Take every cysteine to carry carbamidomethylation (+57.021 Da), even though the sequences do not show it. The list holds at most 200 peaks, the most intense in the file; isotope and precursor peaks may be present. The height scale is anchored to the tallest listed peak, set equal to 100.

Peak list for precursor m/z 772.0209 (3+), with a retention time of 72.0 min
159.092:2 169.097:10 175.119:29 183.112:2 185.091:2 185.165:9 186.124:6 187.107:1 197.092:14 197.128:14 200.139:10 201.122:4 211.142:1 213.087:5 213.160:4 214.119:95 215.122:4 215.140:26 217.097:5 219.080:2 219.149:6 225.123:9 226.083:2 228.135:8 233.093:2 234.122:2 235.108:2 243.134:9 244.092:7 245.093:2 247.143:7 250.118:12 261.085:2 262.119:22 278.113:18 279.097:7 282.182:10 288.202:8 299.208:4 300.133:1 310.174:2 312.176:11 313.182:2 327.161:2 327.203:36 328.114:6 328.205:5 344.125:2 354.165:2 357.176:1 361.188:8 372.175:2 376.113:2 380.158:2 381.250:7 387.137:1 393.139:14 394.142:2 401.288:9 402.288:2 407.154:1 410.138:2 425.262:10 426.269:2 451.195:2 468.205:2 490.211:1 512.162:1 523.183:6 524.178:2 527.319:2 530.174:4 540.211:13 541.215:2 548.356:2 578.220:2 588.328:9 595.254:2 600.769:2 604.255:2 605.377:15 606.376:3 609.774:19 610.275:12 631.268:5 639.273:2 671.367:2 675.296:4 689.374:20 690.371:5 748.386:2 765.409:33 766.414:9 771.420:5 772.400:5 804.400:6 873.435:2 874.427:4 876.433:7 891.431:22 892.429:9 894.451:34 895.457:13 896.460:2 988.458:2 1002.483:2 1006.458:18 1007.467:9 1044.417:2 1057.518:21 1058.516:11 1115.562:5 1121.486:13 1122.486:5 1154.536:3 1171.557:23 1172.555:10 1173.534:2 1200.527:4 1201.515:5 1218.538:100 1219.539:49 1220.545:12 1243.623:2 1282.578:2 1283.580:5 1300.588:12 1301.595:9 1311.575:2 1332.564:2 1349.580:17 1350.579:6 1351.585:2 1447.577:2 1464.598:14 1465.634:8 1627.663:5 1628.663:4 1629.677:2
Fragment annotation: {"175.119": "y1", "312.176": "y2", "425.262": "y3", "588.328": "y4", "689.374": "y5", "804.400": "y6", "891.431": "y7", "1006.458": "y8", "1121.486": "y9", "1218.538": "y10", "609.774": "y10++", "1349.580": "y11", "675.296": "y11++", "1464.598": "y12", "1627.663": "y13", "214.119": "b2", "327.203": "b3", "671.367": "y5-H2O", "988.458": "y8-H2O", "1200.527": "y10-H2O", "1201.515": "y10-NH3", "600.769": "y10-H2O++", "1332.564": "y11-NH3", "1447.577": "y12-NH3", "197.092": "b2-NH3", "310.174": "b3-NH3", "186.124": "a2", "299.208": "a3", "185.091": "internal-PD-CO", "185.165": "internal-IV-CO", "200.139": "internal-NI-CO", "213.087": "internal-PD", "213.160": "internal-IV", "219.149": "internal-VF-CO", "228.135": "internal-NI", "234.122": "internal-FN-CO", "247.143": "internal-VF", "250.118": "internal-NY-CO", "262.119": "internal-FN", "278.113": "internal-NY", "279.097": "internal-YD", "328.114": "internal-PDD", "344.125": "internal-DMP", "361.188": "internal-VFN", "393.139": "internal-NYD", "410.138": "internal-YDM", "524.178": "internal-NYDM", "530.174": "internal-PDDSD", "540.211": "internal-FNYD", "215.122": "b2 13C", "313.182": "y2 13C", "328.205": "b3 13C", "394.142": "internal-NYD 13C", "426.269": "y3 13C", "541.215": "internal-FNYD 13C", "610.275": "y10++ 13C", "892.429": "y7 13C", "1007.467": "y8 13C", "1122.486": "y9 13C", "1219.539": "y10 13C", "1220.545": "y10 13C2", "1350.579": "y11 13C", "1351.585": "y11 13C2", "1628.663": "y13 13C", "1629.677": "y13 13C2"}
Match: VNIVFNYDMPDDSDTYLHR
Certainty: confident
Molecular formula: C102H148N26O34S; Mass error: +1.6 ppm; Intensity explained: 64%; Backbone bonds with an ion: 15 of 18; Protein match: RNA helicase (DPMN_152144, A0A9D4J747); Location: 403-421; Observed mass: 2313.041 Da

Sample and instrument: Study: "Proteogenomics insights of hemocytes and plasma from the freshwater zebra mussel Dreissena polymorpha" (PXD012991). Source organism: Dreissena polymorpha. Proteins were proteolysed with trypsin. Instrument: Q Exactive.